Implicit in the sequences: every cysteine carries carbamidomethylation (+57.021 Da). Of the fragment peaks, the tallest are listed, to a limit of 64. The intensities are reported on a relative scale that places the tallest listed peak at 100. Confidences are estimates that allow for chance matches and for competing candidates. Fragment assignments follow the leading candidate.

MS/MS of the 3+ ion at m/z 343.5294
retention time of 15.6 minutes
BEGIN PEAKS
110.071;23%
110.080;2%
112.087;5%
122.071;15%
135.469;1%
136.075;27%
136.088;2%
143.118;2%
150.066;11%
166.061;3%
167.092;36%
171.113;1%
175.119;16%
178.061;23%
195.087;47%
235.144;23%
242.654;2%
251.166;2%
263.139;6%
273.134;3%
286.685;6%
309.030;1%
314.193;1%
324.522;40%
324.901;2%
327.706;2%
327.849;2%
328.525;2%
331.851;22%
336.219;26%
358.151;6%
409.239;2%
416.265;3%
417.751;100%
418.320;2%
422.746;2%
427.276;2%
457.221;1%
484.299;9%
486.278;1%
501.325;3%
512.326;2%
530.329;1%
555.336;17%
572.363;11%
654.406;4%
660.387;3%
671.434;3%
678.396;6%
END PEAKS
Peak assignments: [(175.12, "y1 +R"), (501.33, "y4 +GLR"), (251.17, "y4++"), (572.36, "y5 +A"), (286.69, "y5++"), (671.43, "y6 +V"), (336.22, "y6++"), (417.75, "y7++ +Y"), (486.28, "y8++ +H"), (324.52, "y8+++"), (195.09, "b2 +GH"), (358.15, "b3 +Y"), (457.22, "b4 +V"), (314.19, "y2-NH3"), (427.28, "y3-NH3"), (484.30, "y4-NH3"), (242.65, "y4-NH3++"), (555.34, "y5-NH3"), (654.41, "y6-NH3"), (327.71, "y6-NH3++"), (409.24, "y7-NH3++"), (167.09, "a2"), (143.12, "int. VA-CO"), (171.11, "int. VA"), (235.14, "int. YV-CO"), (263.14, "int. YV"), (110.07, "imm(H)"), (112.09, "imm(R-NH3)"), (136.08, "imm(Y)")]
Peptide: GHYVAGLRR
Estimated probability: 99%
Modifications: none; Monoisotopic mass: 1027.5675 Da; Precursor error: -1.1 ppm; Intensity explained: 80%

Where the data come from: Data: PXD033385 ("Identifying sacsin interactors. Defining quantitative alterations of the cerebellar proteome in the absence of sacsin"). The study's record names Homo sapiens and Mus musculus. Recorded for this sample: strain: C57BL/6; material: cerebellum; genotype: wild type; extract: whole tissue lysate (8 M urea); method: Orbitrap Exploris 480. Protease used: trypsin. Fragmentation mode: HCD.